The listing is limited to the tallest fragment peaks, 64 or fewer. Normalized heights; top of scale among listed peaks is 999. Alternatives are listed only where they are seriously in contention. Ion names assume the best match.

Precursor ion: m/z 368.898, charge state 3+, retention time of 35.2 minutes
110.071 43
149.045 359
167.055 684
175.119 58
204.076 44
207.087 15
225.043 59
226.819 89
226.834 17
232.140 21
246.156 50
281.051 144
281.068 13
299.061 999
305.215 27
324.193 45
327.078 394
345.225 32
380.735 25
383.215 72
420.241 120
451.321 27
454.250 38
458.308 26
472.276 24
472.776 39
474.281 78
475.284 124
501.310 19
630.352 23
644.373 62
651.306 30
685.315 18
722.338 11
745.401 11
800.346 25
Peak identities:
175.119: y1 +R
232.140: y2 +G
345.225: y3 +I
458.308: y4 +L
644.373: y6 +GE
324.193: b3(2+) +[TMTpro]-RGE
380.735: b4(2+) +L
501.310: b2-NH3
630.352: b3-NH3
305.215: cleaved tag
Call: [TMTpro]-RGELIGR, probability 0.90
Chemical formula: C41[13C]7H86N14[15N]2O13; Theoretical neutral mass: 1103.6736 Da; Bonds covered: 5 of 6; Precursor neutral mass: 1103.672 Da; Residues the ladder does not order: G2-E3

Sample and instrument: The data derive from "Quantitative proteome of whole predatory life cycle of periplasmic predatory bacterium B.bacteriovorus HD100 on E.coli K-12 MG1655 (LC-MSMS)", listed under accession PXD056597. In terms of species, the sample is from Bdellovibrio bacteriovorus HD100. Sample conditions: strain: HD100 and K-12 MG1655; material: cell pellet; genotype: wild type; medium: Ca/HEPES buffer. The protease here was trypsin. Tandem mass spectra were obtained on Orbitrap Fusion Lumos.